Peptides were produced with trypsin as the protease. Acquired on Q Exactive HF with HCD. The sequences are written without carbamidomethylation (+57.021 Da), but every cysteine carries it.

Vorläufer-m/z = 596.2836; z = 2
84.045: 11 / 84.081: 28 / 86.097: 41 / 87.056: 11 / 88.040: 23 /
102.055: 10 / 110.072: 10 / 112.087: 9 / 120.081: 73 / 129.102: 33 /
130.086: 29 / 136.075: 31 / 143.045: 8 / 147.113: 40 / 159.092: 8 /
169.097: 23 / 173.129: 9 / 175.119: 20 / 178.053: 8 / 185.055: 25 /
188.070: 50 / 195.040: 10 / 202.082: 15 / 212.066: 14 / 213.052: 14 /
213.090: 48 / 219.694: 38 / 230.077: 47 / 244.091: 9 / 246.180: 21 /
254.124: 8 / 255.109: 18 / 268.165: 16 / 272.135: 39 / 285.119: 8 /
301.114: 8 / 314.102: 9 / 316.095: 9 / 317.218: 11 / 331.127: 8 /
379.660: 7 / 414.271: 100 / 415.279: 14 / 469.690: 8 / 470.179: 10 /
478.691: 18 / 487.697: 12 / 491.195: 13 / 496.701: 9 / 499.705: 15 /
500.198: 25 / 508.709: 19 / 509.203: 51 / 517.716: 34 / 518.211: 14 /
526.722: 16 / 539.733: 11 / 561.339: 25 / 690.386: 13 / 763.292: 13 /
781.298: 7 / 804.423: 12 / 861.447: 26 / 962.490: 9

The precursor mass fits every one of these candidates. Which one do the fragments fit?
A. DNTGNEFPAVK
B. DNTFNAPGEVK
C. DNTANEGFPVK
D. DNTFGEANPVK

DNTGNEFPAVK (A).

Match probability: 99%
Interpreted peaks:
| m/z | ion |
|---|---|
| 147.113 | y1 +K |
| 246.180 | y2 +V |
| 317.218 | y3 +A |
| 414.271 | y4 +P |
| 561.339 | y5 +F |
| 690.386 | y6 +E |
| 804.423 | y7 +N |
| 861.447 | y8 +G |
| 962.490 | y9 +T |
| 230.077 | b2 +DN |
| 331.127 | b3 +T |
| 129.102 | y1-18 |
| 130.086 | y1-17 |
| 212.066 | b2-18 |
| 213.052 | b2-17 |
| 88.040 | a1 |
| 202.082 | a2 |
| 268.165 | internal PAV |
| 301.114 | internal GNE |
| 84.045 | imm E-18 |
| 84.081 | imm K-17 |
| 87.056 | imm N |
| 102.055 | imm E |
| 120.081 | imm F |